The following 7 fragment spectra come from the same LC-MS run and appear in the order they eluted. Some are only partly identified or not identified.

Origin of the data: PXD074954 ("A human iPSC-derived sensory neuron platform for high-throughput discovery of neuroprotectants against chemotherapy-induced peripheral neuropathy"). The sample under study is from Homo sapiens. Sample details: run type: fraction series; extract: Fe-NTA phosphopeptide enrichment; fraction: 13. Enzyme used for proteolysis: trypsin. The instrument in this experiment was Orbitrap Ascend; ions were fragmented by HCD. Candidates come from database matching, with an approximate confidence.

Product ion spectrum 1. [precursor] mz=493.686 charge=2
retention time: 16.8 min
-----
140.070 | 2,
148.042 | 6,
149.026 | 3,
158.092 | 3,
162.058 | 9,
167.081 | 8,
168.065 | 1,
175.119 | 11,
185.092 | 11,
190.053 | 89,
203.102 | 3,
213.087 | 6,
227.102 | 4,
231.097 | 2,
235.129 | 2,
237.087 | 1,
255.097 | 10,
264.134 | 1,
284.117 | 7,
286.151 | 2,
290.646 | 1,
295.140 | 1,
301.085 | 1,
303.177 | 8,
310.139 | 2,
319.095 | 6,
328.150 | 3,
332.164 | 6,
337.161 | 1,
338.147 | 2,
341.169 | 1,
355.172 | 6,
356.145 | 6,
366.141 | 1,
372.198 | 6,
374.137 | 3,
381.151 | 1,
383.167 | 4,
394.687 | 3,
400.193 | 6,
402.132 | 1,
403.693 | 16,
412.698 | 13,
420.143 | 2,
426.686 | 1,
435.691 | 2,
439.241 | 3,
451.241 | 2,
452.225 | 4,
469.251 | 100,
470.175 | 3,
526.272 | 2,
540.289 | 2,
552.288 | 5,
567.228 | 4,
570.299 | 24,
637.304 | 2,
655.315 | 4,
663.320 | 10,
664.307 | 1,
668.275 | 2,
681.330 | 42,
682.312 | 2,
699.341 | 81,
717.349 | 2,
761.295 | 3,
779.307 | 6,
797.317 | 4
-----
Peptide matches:
1. (+42.01)-M(+15.99)ETPS(+79.97)QR - firm
Modified residues: acetylation on the N-terminus, oxidation on M1 and phosphorylation on S5
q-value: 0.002
Residues the ladder does not order: none
Fragment assignments:
- 158.092: y1-NH3
- 162.058: a1
- 175.119: y1
- 190.053: b1
- 203.102: internal-ET-CO
- 213.087: internal-ET-H2O
- 231.097: internal-ET
- 235.129: y4-H3PO4++
- 255.097: b2-CH4SO
- 284.117: y4++
- 286.151: y2-NH3
- 301.085: b2-H2O
- 303.177: y2
- 310.139: internal-ETP-H2O
- 319.095: b2
- 328.150: internal-ETP
- 356.145: b3-CH4SO
- 372.198: y3-H3PO4
- 402.132: b3-H2O
- 420.143: b3
- 469.251: y4-H3PO4
- 470.175: y3
- 567.228: y4
- 570.299: y5-H3PO4
- 668.275: y5
- 699.341: y6-H3PO4
- 779.307: y6-H2O
- 797.317: y6

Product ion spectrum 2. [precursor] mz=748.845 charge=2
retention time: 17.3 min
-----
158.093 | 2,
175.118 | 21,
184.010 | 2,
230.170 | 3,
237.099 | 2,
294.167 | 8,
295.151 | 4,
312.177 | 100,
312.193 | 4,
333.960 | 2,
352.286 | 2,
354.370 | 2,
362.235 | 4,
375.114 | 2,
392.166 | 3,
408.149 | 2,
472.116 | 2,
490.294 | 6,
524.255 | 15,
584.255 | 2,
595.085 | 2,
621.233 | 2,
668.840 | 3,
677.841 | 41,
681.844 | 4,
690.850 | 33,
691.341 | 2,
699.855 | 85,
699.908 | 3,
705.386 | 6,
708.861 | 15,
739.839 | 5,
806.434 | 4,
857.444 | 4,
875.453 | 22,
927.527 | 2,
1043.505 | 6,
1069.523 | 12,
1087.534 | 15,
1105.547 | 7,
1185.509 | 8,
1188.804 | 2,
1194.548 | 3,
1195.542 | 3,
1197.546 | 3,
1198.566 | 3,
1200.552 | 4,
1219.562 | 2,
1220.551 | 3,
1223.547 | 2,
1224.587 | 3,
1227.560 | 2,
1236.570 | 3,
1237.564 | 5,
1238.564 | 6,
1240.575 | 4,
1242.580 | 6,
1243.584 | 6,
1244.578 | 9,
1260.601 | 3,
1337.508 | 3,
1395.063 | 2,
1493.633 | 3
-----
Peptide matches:
1. (+304.21)-GQSQTS(+79.97)PDHR - firm
Modified residues: a TMTpro tag on the N-terminus and phosphorylation on S6
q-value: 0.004
Residues the ladder does not order: S3-Q4, P7-D8
Fragment assignments:
- 158.093: y1-NH3
- 175.118: y1
- 294.167: y2-H2O
- 295.151: y2-NH3
- 312.177: y2
- 362.235: b1
- 490.294: b2
- 524.255: y4
- 699.855: precursor-H3PO4++
- 705.386: b4
- 739.839: precursor-H2O++
- 806.434: b5
- 875.453: b6-H3PO4
- 1087.534: b8-H3PO4
- 1185.509: b8
- 1224.587: b9-H3PO4

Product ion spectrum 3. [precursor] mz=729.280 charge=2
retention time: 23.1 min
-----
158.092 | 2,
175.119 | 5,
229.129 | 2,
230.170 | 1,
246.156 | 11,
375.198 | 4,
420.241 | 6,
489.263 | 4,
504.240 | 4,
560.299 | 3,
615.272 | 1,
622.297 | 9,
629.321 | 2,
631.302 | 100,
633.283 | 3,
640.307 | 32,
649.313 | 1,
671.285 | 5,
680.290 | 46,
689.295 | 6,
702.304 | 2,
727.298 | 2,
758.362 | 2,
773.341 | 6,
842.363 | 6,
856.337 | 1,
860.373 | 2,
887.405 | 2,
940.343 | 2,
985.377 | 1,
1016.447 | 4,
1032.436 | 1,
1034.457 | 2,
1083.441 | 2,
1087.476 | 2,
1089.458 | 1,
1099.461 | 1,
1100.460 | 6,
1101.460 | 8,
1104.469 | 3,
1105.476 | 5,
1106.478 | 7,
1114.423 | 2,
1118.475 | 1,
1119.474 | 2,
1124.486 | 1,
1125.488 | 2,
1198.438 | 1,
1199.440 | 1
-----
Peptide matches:
1. (+304.21)-DS(+79.97)AS(+79.97)EEEAR - firm
Modified residues: a TMTpro tag on the N-terminus, phosphorylation on S2 and phosphorylation on S4
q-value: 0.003
Residues the ladder does not order: S2-S4
Fragment assignments:
- 158.092: y1-NH3
- 175.119: y1
- 229.129: y2-NH3
- 246.156: y2
- 375.198: y3
- 420.241: b1
- 489.263: b2-H3PO4
- 504.240: y4
- 560.299: b3-H3PO4
- 615.272: y5-H2O
- 633.283: y5
- 680.290: precursor-H3PO4++
- 702.304: y6-H3PO4
- 727.298: b4-H3PO4
- 773.341: y7-H3PO4
- 856.337: b5-H3PO4
- 940.343: y8-H3PO4
- 985.377: b6-H3PO4
- 1114.423: b7-H3PO4

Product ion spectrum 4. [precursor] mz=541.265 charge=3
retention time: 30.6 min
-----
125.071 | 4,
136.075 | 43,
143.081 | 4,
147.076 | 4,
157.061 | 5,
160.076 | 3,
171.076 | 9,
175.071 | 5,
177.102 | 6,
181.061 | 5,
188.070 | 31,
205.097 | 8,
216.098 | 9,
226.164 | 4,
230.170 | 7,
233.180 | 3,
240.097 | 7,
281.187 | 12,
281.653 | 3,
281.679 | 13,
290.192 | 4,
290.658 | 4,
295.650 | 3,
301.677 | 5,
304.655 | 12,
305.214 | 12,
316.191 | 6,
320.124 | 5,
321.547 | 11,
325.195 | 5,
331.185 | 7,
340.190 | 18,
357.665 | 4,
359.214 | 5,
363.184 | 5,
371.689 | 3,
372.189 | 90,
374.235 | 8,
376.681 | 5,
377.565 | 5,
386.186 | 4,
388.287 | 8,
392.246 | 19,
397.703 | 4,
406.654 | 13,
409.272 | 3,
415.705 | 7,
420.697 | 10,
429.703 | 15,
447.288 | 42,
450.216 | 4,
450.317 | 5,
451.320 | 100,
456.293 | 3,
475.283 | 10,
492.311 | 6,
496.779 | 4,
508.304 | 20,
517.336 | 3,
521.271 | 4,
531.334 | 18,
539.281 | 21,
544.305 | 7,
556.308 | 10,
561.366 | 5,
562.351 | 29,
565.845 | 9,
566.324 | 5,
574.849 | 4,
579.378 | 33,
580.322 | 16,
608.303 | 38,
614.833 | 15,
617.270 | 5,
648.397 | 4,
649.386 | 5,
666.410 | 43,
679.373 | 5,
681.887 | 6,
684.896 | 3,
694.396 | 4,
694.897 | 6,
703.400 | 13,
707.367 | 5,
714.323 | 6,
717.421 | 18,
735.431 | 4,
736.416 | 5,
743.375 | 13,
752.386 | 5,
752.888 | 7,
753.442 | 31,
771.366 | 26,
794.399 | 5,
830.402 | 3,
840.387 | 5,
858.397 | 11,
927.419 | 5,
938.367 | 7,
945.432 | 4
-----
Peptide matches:
1. (+304.21)-SM(+15.99)S(+79.97)YSSQK(+304.21) - firm
Modified residues: a TMTpro tag on the N-terminus, oxidation on M2, phosphorylation on S3 and a TMTpro tag on K8
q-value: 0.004
Residues the ladder does not order: S3-Y4
Fragment assignments:
- 136.075: Y immonium
- 226.164: y1++
- 281.679: y2-NH3++
- 290.192: y2++
- 305.214: whole tag
- 325.195: y3-NH3++
- 392.246: b1
- 451.320: y1
- 475.283: b2-CH4SO
- 521.271: b2-H2O
- 539.281: b2
- 561.366: y2-H2O
- 562.351: y2-NH3
- 579.378: y2
- 608.303: b3-H3PO4
- 648.397: y3-H2O
- 649.386: y3-NH3
- 666.410: y3
- 735.431: y4-H2O
- 736.416: y4-NH3
- 753.442: y4
- 771.366: b4-H3PO4
- 858.397: b5-H3PO4
- 938.367: b5-H2O
- 945.432: b6-H3PO4

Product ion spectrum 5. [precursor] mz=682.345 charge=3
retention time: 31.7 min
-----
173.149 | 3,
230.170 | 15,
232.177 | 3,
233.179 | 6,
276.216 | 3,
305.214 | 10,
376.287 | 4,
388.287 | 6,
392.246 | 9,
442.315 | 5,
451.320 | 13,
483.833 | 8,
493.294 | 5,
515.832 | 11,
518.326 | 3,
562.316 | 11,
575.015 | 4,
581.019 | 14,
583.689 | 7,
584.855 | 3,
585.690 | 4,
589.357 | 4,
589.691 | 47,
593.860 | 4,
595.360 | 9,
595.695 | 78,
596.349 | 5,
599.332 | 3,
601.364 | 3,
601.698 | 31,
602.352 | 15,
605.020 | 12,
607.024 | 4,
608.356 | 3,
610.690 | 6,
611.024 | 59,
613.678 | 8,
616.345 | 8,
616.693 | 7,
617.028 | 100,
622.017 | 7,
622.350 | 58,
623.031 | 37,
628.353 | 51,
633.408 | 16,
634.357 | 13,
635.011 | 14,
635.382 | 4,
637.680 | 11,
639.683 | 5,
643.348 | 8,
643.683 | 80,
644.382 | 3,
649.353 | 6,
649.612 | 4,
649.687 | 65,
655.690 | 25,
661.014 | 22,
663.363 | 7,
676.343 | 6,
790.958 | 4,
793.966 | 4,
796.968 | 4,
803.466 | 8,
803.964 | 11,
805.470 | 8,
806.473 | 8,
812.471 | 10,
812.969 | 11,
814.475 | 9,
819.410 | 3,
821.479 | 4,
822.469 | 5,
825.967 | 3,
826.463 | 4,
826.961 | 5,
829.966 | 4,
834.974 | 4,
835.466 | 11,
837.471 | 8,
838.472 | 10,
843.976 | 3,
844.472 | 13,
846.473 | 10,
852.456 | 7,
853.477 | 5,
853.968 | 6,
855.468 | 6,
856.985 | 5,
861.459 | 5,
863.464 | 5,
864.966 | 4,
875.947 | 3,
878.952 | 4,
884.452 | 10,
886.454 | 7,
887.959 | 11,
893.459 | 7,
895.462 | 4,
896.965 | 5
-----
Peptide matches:
1. (+304.21)-STS(+79.97)TSS(+79.97)M(+15.99)K(+304.21)K(+304.21) - tentative
2. (+304.21)-STS(+79.97)TS(+79.97)SM(+15.99)K(+304.21)K(+304.21) - speculative
Fragment assignments for the first candidate:
- 305.214: whole tag
- 392.246: b1
- 442.315: y2++
- 451.320: y1
- 483.833: y3-CH4SO++
- 493.294: b2
- 515.832: y3++
- 562.316: b3-H3PO4
- 593.860: y5-H3PO4++
- 599.332: y4++
- 644.382: y6-H3PO4++
- 649.687: precursor-H3PO4+++
- 661.014: precursor-CH4SO+++
- 663.363: b4-H3PO4
- 676.343: precursor-H2O+++

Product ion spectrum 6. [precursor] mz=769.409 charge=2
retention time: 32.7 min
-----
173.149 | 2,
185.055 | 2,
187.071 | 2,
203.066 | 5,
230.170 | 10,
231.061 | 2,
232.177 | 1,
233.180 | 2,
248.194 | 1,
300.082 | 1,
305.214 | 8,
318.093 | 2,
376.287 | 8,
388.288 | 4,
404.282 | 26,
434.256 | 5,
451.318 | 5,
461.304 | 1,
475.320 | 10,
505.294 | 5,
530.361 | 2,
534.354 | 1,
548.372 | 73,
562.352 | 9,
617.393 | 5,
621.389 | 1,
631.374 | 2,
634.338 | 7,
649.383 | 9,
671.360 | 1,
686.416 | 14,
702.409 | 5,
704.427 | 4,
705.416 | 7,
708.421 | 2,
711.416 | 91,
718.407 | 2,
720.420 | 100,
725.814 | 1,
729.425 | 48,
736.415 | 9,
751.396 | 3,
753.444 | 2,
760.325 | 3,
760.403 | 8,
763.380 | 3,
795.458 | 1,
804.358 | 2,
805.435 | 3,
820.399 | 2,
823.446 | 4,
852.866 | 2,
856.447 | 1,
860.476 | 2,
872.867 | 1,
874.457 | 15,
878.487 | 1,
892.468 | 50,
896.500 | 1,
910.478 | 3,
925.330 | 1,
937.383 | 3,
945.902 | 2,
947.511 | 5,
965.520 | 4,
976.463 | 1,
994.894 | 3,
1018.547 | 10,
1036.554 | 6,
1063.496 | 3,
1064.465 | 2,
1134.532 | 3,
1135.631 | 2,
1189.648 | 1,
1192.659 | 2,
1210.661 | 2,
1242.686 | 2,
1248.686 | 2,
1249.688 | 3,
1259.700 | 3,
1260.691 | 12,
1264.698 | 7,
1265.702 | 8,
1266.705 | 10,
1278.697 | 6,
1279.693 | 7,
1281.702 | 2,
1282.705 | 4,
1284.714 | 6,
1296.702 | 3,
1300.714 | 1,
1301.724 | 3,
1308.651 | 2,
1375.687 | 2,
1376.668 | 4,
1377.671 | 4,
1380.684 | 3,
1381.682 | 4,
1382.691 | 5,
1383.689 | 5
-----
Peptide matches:
1. (+304.21)-VASSSSS(+79.97)PK(+304.21) - firm
Modified residues: a TMTpro tag on the N-terminus, phosphorylation on S7 and a TMTpro tag on K9
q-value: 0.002
Residues the ladder does not order: none
Fragment assignments:
- 305.214: whole tag
- 376.287: a1
- 404.282: b1
- 451.318: y1
- 475.320: b2
- 530.361: y2-H2O
- 534.354: a3
- 548.372: y2
- 562.352: b3
- 617.393: y3-H3PO4
- 621.389: a4
- 631.374: b4-H2O
- 649.383: b4
- 704.427: y4-H3PO4
- 708.421: a5
- 718.407: b5-H2O
- 720.420: precursor-H3PO4++
- 736.415: b5
- 760.403: precursor-H2O++
- 805.435: b6-H2O
- 823.446: b6
- 878.487: y6-H3PO4
- 892.468: b7-H3PO4
- 965.520: y7-H3PO4
- 976.463: y6
- 1036.554: y8-H3PO4
- 1063.496: y7
- 1134.532: y8

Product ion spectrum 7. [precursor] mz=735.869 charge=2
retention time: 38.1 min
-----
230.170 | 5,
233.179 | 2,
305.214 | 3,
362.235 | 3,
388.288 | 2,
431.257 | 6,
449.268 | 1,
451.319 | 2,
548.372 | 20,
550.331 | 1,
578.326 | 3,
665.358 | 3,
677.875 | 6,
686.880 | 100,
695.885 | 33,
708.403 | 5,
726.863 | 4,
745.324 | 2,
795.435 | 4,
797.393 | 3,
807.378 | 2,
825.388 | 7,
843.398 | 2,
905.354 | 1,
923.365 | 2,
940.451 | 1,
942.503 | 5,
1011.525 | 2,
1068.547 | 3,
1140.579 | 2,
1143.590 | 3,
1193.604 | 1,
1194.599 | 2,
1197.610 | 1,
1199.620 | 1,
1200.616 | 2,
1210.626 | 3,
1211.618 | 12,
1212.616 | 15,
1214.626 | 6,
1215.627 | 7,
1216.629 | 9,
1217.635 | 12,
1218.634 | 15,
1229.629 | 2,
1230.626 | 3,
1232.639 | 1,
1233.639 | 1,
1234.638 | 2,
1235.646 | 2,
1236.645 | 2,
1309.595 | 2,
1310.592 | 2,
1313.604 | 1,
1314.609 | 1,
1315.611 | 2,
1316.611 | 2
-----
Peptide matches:
1. (+304.21)-GS(+79.97)FSC(+57.02)PK(+304.21) - firm
Modified residues: a TMTpro tag on the N-terminus, phosphorylation on S2, carbamidomethylation on C5 and a TMTpro tag on K7
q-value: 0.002
Residues the ladder does not order: none
Fragment assignments:
- 305.214: whole tag
- 362.235: b1
- 431.257: b2-H3PO4
- 451.319: y1
- 548.372: y2
- 578.326: b3-H3PO4
- 665.358: b4-H3PO4
- 686.880: precursor-H3PO4++
- 708.403: y3
- 726.863: precursor-H2O++
- 745.324: b4-H2O
- 795.435: y4
- 825.388: b5-H3PO4
- 905.354: b5-H2O
- 923.365: b5
- 942.503: y5
- 1011.525: y6-H3PO4